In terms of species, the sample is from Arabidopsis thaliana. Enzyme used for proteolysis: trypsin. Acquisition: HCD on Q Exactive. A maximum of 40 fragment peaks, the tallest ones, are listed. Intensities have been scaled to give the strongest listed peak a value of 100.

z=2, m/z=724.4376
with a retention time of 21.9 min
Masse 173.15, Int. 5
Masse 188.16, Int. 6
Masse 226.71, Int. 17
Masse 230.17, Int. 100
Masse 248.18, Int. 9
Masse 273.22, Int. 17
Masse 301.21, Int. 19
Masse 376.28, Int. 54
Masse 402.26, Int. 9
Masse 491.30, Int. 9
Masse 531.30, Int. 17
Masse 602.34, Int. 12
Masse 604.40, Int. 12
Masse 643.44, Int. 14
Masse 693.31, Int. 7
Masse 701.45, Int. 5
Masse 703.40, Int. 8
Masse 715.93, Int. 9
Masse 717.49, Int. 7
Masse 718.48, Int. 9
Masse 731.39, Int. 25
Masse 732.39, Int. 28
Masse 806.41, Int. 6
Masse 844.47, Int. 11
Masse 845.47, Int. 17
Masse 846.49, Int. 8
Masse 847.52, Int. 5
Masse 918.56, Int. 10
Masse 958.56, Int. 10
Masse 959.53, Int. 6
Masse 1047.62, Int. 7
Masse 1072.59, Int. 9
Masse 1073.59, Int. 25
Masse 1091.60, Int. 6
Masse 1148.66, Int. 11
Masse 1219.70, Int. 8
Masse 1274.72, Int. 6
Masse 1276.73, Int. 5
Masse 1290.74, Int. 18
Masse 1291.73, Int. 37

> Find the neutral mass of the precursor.
1446.861 Da, found by subtracting 1.00728 from the m/z and multiplying the difference by 2.

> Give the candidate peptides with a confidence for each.
(tmt)-ATEAEILDK(tmt) (secure)

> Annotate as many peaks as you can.
whole tag at 230.17, a1 at 273.22, b1 at 301.21, y1 at 376.28, b2 at 402.26, b3 at 531.30, b4 at 602.34, y3 at 604.40, a5 at 703.40, b5 at 731.39, b6 at 844.47, b8 at 1072.59

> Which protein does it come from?
NAD(P)-binding Rossmann-fold superfamily protein (At5g15910, Q949S7), residues 170 to 178; number of other genes with the same peptide: 4.

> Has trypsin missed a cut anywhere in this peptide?
It has none.